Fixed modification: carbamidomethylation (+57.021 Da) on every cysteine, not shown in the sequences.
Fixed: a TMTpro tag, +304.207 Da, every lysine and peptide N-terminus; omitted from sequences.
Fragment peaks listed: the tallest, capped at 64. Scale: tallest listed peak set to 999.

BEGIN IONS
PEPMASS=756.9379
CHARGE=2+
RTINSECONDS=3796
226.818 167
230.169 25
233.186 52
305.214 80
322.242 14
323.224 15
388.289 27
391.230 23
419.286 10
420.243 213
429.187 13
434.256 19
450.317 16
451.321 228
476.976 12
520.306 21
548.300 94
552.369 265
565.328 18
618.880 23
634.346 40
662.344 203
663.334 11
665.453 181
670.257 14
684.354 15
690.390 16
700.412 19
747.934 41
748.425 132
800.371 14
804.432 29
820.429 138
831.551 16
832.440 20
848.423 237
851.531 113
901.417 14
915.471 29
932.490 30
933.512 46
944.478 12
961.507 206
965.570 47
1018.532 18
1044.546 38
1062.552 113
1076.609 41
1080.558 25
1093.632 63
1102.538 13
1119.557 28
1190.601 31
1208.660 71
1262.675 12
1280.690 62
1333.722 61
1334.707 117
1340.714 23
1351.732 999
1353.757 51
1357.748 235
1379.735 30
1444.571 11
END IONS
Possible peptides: {"DQNWLTK": "99%"}
Calculated monoisotopic mass: 1511.8593 Da
Precursor error: +1.3 ppm
Share of listed intensity explained: 51%
Cleavages seen: 6 of 6
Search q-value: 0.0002
Source protein: SMC-Scp complex subunit ScpB (Bd1977, Q6MLN0)
Species: Bdellovibrio bacteriovorus
Order not shown by the fragments: none
Fragment matches: 305.214 tag ion, 420.243 b1, 429.187 internal QNW, 451.321 y1, 520.306 a2, 548.300 b2, 552.369 y2, 634.346 a3, 662.344 b3, 665.453 y3, 747.934 precursor-H2O++, 748.425 precursor-NH3++, 820.429 a4, 848.423 b4, 851.531 y4, 933.512 a5, 944.478 b5-NH3, 961.507 b5, 965.570 y5, 1044.546 b6-H2O, 1062.552 b6, 1076.609 y6-NH3, 1093.632 y6

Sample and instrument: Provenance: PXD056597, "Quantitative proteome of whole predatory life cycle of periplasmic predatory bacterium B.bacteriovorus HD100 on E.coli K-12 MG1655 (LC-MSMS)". Taxonomy: Bdellovibrio bacteriovorus HD100. Peptides were generated by digestion with trypsin. What were the spectra measured on? Orbitrap Fusion Lumos.